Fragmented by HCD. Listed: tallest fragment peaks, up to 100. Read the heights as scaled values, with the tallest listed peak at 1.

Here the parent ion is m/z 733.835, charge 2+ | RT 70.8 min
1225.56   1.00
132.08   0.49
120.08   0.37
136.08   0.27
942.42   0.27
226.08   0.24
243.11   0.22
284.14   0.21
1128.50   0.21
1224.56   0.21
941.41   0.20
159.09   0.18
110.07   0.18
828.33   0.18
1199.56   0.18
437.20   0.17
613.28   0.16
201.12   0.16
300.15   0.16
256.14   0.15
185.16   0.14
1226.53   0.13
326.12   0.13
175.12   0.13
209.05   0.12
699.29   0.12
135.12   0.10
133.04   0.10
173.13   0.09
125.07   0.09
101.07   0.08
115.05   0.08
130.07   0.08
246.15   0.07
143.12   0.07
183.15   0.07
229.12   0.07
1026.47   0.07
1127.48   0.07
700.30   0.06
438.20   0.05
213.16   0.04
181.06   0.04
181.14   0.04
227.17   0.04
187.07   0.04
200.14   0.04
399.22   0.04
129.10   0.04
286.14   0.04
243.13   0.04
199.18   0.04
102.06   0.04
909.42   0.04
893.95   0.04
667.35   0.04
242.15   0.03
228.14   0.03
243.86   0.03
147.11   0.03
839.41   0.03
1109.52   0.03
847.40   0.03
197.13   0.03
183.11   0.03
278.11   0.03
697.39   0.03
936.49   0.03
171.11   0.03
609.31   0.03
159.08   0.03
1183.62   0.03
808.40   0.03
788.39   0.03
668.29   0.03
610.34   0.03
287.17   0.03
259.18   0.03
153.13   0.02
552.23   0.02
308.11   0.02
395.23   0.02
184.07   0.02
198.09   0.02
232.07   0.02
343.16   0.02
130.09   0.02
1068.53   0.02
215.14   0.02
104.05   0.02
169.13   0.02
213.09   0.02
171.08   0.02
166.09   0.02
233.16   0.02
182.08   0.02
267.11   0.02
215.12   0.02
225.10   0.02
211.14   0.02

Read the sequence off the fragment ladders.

In neutral form, the 2+ precursor at m/z 733.835 has a mass of 1465.655 Da.

y ladder, starting at 19.018 for water plus a proton, read from the C-terminus:
y1 175.12: +156.10 = R
y3 437.20: +262.08 = a gap, perhaps D + F, or D + M(+15.99), or M + M
y4 552.23: +115.03 = D
y5 699.29: +147.06 = F
y6 828.33: +129.04 = E
y7 941.41: +113.08 = L/I
y8 1127.48: +186.07 = W
End of the y ladder to MH+: 339.18 = a stretch of undetermined residues

Partial sequence: [gap 339.18]WLEFD[gap 262.08]R. Leu and Ile weigh the same, so both are written L.

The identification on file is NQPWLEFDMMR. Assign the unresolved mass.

339.18: NQP, 339.154 by calculation
262.08: MM, 262.081 by calculation
Total: 1465.648 Da calculated, 1465.655 Da from the precursor.

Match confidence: 99%
What each peak is: 175.12 (y1), 437.20 (y3), 552.23 (y4), 699.29 (y5), 828.33 (y6), 941.41 (y7), 1127.48 (y8), 1224.56 (y9), 243.11 (b2), 668.29 (y10-17^2), 225.10 (b2-18), 226.08 (b2-17), 215.12 (a2), 101.07 (Imm-Q), 102.06 (Imm-E), 104.05 (Imm-M), 120.08 (Imm-F), 159.09 (Imm-W)